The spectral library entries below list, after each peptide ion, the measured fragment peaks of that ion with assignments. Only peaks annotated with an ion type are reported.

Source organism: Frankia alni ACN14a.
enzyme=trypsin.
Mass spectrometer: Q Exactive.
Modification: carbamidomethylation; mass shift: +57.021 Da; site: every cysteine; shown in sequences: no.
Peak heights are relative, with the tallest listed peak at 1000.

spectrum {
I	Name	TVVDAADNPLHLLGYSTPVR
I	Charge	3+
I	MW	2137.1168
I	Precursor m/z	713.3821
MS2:
173.129: 1000 "a2"
175.119: 240 "y1"
197.129: 57 "internal-PV"
201.124: 519 "b2"
211.145: 73 "internal-PL"
215.103: 74 "internal-VD"
559.321: 68 "y5"
571.823: 60 "y10^2+"
676.888: 96 "y12^2+"
722.377: 65 "y6"
733.911: 77 "y13^2+"
779.405: 318 "y7"
791.431: 57 "y14^2+"
817.936: 212 "y15-H2O^2+"
826.940: 82 "y15^2+"
862.461: 134 "y16^2+"
892.490: 257 "y8"
911.460: 79 "y17-NH3^2+"
919.975: 190 "y17^2+"
969.512: 205 "y18^2+"
1005.575: 228 "y9"
1142.633: 221 "y10"
1352.771: 108 "y12"
}
Assignment confidence: 99%

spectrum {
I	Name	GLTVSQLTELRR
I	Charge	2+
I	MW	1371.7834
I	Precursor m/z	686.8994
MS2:
112.087: 110 "Imm-R-NH3"
143.118: 178 "a2"
171.113: 197 "b2"
173.129: 118 "internal-TV-CO"
175.119: 1000 "y1"
201.123: 91 "internal-TV"
254.150: 224 "b3-H2O"
272.160: 335 "b3"
353.219: 137 "b4-H2O"
444.306: 105 "y3"
458.266: 56 "b5"
501.787: 92 "y8^2+"
551.322: 119 "y9^2+"
556.325: 54 "y4-NH3"
601.848: 186 "y10^2+"
657.367: 161 "y5-NH3"
674.395: 68 "y5"
677.893: 323 "p-H2O^2+"
770.453: 119 "y6-NH3"
787.482: 63 "y6"
898.514: 106 "y7-NH3"
985.542: 345 "y8-NH3"
1002.567: 126 "y8"
1084.610: 95 "y9-NH3"
1198.676: 143 "b11"
}
Assignment confidence: 99%

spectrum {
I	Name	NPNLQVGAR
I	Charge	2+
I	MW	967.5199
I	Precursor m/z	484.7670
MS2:
70.066: 949 "Imm-P"
72.082: 140 "Imm-V"
86.097: 1000 "Imm-L/I"
87.056: 115 "a1"
101.071: 143 "Imm-Q"
112.087: 138 "Imm-R-NH3"
157.109: 102 "y1-H2O"
158.093: 117 "y1-NH3"
175.119: 650 "y1"
184.108: 185 "a2"
195.076: 465 "b2-NH3"
212.103: 511 "b2"
303.178: 781 "y3"
309.119: 222 "b3-NH3"
326.145: 106 "b3"
384.238: 126 "y4-H2O"
402.246: 593 "y4"
419.237: 92 "y8-NH3^2+"
427.746: 422 "y8^2+"
513.284: 198 "y5-NH3"
530.306: 578 "y5"
643.389: 813 "y6"
740.401: 129 "y7-NH3"
757.432: 419 "y7"
}
Assignment confidence: 99%

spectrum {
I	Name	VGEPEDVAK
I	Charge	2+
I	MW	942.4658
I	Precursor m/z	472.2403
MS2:
70.066: 133 "Imm-P"
72.082: 1000 "Imm-V"
84.045: 59 "Imm-E-H2O"
84.081: 61 "Imm-K-NH3"
102.055: 372 "Imm-E"
129.103: 249 "a2"
130.087: 66 "y1-NH3"
147.113: 267 "y1"
157.097: 502 "b2"
159.077: 24 "internal-GE-CO"
187.072: 148 "internal-GE"
199.108: 21 "internal-EP-CO"
209.093: 44 "internal-EP-H2O"
218.150: 88 "y2"
227.102: 53 "internal-EP"
258.144: 58 "a3"
286.140: 109 "b3"
317.218: 102 "y3"
329.674: 214 "y6^2+"
342.130: 169 "internal-PED"
432.246: 116 "y4"
441.199: 119 "internal-PEDV"
484.241: 26 "a5"
512.236: 58 "b5"
561.289: 60 "y5"
627.262: 30 "b6"
640.337: 24 "y6-H2O"
658.342: 610 "y6"
787.391: 25 "y7"
844.407: 188 "y8"
}
Assignment confidence: 99%

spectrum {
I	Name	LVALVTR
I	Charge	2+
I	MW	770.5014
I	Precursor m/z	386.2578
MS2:
72.082: 407 "Imm-V"
86.097: 765 "Imm-L/I"
143.118: 92 "internal-VA-CO"
157.134: 68 "internal-AL-CO"
158.092: 25 "y1-NH3"
171.113: 61 "internal-VA"
173.128: 48 "internal-VT-CO"
175.119: 157 "y1"
185.129: 66 "internal-AL"
185.165: 1000 "a2"
201.124: 39 "internal-VT"
213.160: 319 "b2"
259.140: 85 "y2-NH3"
276.166: 38 "y2"
284.197: 111 "b3"
358.208: 39 "y3-NH3"
375.235: 158 "y3"
488.320: 158 "y4"
542.335: 10 "y5-NH3"
559.356: 935 "y5"
658.424: 66 "y6"
}
Assignment confidence: 99%

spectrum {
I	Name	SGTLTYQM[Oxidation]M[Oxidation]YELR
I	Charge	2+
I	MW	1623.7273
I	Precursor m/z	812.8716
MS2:
136.076: 166 "Imm-Y"
175.119: 678 "y1"
218.114: 137 "a3"
228.098: 723 "b3-H2O"
246.109: 1000 "b3"
288.203: 554 "y2"
331.197: 99 "a4"
341.183: 278 "b4-H2O"
359.192: 86 "b4"
417.246: 208 "y3"
442.230: 334 "b5-H2O"
460.240: 159 "b5"
580.309: 234 "y4"
583.253: 125 "y8^2+"
605.290: 116 "b6-H2O"
663.349: 147 "y5-CH4SO"
727.343: 182 "y5"
810.382: 516 "y6-CH4SO"
938.441: 690 "y7-CH4SO"
1002.442: 453 "y7"
1101.504: 847 "y8-CH4SO"
1165.502: 475 "y8"
1202.551: 808 "y9-CH4SO"
1266.553: 387 "y9"
}
Assignment confidence: 99%